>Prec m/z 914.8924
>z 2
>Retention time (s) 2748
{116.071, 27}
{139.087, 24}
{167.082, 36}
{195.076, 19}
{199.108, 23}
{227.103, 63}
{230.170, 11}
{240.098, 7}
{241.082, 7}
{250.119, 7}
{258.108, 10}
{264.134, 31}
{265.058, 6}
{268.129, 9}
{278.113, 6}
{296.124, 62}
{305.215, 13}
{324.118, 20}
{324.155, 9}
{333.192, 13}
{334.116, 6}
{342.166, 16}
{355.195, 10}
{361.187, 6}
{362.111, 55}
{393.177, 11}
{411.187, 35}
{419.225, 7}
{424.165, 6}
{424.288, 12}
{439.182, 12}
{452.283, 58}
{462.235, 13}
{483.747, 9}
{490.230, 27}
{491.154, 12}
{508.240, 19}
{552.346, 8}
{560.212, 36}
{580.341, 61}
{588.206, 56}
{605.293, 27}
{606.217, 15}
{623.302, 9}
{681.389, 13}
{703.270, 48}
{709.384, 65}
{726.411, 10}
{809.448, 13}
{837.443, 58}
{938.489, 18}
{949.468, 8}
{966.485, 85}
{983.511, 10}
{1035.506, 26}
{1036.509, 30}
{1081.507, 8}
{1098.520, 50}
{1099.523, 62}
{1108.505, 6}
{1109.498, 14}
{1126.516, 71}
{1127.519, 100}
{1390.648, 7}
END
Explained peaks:
* 116.071 = y1 +P
* 342.166 = y3 +PE
* 606.217 = y5 +PS[+79.9663]
* 703.270 = y6 +P
* 452.283 = b1 +[+304.2071]-F
* 580.341 = b2 +Q
* 709.384 = b3 +E
* 837.443 = b4 +Q
* 966.485 = b5 +E
* 1126.516 = b6 +C[+57.0215]
* 227.103 = y2-H2O
* 324.155 = y3-H2O
* 411.187 = y4-H3PO4
* 491.154 = y4-H2O
* 508.240 = y5-H3PO4
* 588.206 = y5-H2O
* 605.293 = y6-H3PO4
* 1108.505 = b6-H2O
* 1109.498 = b6-NH3
* 424.288 = a1
* 552.346 = a2
* 681.389 = a3
* 809.448 = a4
* 938.489 = a5
* 1098.520 = a6
* 240.098 = internal QE-H2O
* 258.108 = internal QE
* 265.058 = internal PS[+79.9663]
* 362.111 = internal PPS[+79.9663]
* 305.215 = tag ion
* 1099.523 = a6 13C
Putative peptide: [+304.2071]-FQEQEC[+57.0215]PPS[+79.9663]PEP
Est. probability: 0.99
Other possibilities: none found
Monoisotopic mass: 1827.7711 Da
Matched intensity: 62%
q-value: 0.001
Source protein: Ras-related protein R-Ras2 (RRAS2, P62070)
Residues: 178-189
Neutral mass: 1827.770 Da
Specificity: one end was not made by the enzyme

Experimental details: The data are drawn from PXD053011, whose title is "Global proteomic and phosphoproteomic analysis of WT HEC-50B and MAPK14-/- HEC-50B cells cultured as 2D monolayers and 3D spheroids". Source species: Homo sapiens. Conditions of this sample: strain: HEC-50B; material: cells; time: 12 days culture; extract: phosphopeptides (Fe-NTA enrichment); mixed conditions: wild type and MAPK14 knockout, 2D monolayer and 3D spheroid; fraction: 4. Digestion protease: trypsin. Mass spectrometer: Orbitrap Exploris 480. Fragmentation method: HCD.